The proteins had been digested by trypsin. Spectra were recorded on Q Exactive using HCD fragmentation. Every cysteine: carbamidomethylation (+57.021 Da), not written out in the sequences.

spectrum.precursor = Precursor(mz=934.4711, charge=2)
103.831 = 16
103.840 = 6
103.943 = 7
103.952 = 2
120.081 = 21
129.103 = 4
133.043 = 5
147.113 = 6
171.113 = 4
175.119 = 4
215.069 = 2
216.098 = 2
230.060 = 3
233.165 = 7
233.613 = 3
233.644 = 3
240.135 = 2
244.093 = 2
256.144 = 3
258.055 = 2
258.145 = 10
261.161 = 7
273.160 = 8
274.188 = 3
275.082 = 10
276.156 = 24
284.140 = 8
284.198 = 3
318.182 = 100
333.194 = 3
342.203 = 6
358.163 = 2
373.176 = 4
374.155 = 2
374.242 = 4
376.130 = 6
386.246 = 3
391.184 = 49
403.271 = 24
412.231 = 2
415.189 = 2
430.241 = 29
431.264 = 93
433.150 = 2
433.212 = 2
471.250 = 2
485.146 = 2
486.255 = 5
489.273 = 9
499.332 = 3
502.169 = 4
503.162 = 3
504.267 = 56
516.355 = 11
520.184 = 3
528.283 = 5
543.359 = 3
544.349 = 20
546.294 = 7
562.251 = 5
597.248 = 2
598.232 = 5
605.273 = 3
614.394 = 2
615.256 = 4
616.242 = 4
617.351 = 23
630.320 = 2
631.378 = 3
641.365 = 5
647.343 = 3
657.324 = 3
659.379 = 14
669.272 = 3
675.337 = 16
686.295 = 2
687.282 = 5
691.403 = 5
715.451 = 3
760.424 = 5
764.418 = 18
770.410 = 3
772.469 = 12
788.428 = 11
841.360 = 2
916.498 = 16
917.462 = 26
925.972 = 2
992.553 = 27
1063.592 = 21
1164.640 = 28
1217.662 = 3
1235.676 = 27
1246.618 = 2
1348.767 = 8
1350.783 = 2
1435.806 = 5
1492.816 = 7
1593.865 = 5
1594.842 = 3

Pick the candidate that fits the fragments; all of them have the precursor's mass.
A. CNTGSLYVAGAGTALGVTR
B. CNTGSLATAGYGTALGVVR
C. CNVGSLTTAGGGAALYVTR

CNTGSLATAGYGTALGVVR, option B. Matches among the b and y ions: 10 for A, 18 for B and 4 for C.

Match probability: 99%
Peaks accounted for:
133.043  a1
175.119  y1
240.135  int(GSL-18)
258.055  b2-17
258.145  int(GSL)
274.188  y2
275.082  b2
376.130  b3
433.150  b4
502.169  b5-18
503.162  b5-17
520.184  b5
543.359  y5
614.394  y6
615.256  b6-18
616.242  b6-17
686.295  b7-18
687.282  b7-17
715.451  y7
772.469  y8
788.428  y17-18^2
992.553  y10
1063.592  y11
1164.640  y12
1217.662  y13-18
1235.676  y13
1348.767  y14
1435.806  y15
1492.816  y16
1593.865  y17